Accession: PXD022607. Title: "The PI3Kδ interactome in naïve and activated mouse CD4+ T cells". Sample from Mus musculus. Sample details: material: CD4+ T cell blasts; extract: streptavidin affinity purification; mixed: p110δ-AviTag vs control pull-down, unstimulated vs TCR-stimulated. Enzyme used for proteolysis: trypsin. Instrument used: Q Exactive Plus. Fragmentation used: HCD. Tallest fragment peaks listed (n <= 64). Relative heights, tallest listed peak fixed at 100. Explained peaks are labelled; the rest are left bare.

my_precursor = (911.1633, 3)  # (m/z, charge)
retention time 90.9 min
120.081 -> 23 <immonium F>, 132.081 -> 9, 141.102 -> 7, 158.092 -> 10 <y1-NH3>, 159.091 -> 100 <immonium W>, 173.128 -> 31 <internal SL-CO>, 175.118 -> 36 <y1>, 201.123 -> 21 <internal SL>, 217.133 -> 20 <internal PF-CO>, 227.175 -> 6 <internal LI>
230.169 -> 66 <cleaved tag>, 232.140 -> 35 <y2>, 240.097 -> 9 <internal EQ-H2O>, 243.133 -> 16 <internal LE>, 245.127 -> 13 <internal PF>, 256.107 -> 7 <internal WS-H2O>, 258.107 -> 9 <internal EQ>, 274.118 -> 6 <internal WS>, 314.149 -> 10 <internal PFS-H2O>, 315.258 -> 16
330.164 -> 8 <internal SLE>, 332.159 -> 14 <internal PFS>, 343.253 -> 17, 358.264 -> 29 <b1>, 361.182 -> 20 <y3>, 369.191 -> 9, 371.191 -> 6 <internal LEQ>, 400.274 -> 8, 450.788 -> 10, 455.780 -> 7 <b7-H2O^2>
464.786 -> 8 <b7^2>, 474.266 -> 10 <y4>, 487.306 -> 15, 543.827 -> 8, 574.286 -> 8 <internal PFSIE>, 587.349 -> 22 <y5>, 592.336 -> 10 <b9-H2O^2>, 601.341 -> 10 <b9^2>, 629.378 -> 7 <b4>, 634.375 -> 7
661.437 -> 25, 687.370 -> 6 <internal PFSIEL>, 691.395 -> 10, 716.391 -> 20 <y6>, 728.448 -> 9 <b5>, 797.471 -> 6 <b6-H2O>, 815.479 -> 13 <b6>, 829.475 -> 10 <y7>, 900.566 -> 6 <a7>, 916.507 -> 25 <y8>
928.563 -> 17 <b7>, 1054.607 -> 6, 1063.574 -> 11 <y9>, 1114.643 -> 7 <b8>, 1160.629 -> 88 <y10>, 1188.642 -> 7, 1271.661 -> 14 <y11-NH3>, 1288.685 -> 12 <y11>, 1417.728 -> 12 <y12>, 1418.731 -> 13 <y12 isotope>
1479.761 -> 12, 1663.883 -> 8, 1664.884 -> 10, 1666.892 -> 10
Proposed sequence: [TMT6plex]-KPSSVSLWSLEQPFSIELIEGR - likely, 80%; or K[TMT6plex]PSSVSLWSLEQPFSIELIEGR - long shot, 20%
Precursor neutral mass: 2730.468 Da